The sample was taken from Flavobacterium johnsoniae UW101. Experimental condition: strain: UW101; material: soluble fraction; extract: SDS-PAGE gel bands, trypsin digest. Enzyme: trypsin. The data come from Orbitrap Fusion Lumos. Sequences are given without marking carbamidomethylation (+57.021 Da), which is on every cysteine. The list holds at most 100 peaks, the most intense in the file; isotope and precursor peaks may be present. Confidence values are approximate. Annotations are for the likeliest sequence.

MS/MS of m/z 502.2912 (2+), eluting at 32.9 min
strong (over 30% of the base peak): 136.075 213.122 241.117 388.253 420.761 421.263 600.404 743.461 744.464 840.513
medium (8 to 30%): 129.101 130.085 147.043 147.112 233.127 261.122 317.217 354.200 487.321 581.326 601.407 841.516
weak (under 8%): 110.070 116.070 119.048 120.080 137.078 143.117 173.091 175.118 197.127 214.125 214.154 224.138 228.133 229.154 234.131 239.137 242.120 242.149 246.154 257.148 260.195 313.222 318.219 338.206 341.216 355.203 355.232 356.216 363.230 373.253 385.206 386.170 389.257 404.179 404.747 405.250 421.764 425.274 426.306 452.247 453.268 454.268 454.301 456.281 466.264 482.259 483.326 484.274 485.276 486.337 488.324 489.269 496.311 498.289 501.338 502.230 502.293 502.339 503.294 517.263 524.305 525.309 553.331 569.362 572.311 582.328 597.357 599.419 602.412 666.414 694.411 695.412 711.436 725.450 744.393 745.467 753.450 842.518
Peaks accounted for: 420.761 -> y8^2, 743.461 -> y7, 136.075 -> Y immonium, 600.404 -> y6, 421.263 -> y8^2+i, 840.513 -> y8, 744.464 -> y7+i, 213.122 -> int(PE[Methyl]-CO), 241.117 -> int(PE[Methyl]), 388.253 -> y4, 487.321 -> y5, 147.112 -> y1, 233.127 -> a2, 601.407 -> y6+i, 841.516 -> y8+i, 354.200 -> int(PE[Methyl]L), 317.217 -> y3, 581.326 -> int(PE[Methyl]LVAG), 129.101 -> y1-H2O, 130.085 -> y1-NH3, 261.122 -> b2, 260.195 -> y2, 488.324 -> y5+i, 453.268 -> int(PE[Methyl]LV), 421.764 -> y8^2+2i, 137.078 -> Y immonium+i, 341.216 -> int(LVAG), 389.257 -> y4+i, 404.179 -> b3, 502.293 -> p^2, 745.467 -> y7+2i, 363.230 -> y7-H2O^2, 242.120 -> int(PE[Methyl])+i, 242.149 -> int(AGI), 356.216 -> int(E[Methyl]LV), 355.203 -> int(PE[Methyl]L)+i, 257.148 -> int(E[Methyl]L), 454.268 -> int(PE[Methyl]LV)+i, 582.328 -> int(PE[Methyl]LVAG)+i, 725.450 -> y7-H2O, 524.305 -> int(PE[Methyl]LVA), 239.137 -> int(E[Methyl]L-H2O), 214.125 -> int(PE[Methyl]-CO)+i, 842.518 -> y8+2i, 386.170 -> b3-H2O, 602.412 -> y6+2i, 228.133 -> int(VAG), 229.154 -> int(E[Methyl]L-CO), 234.131 -> a2+i, 489.269 -> a4, 525.309 -> int(PE[Methyl]LVA)+i, 744.393 -> b7, 517.263 -> b4, 318.219 -> y3+i, 338.206 -> int(E[Methyl]LV-H2O)
Possible identities:
- YPE[Methyl]LVAGIK	fairly high
Molecular formula: C48H78N10O13
Intensity explained: 87%
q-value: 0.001
Source protein: Adenosylhomocysteinase (ahcY, A5FJK3)
Protein's organism: Flavobacterium johnsoniae
Order taken from the database: none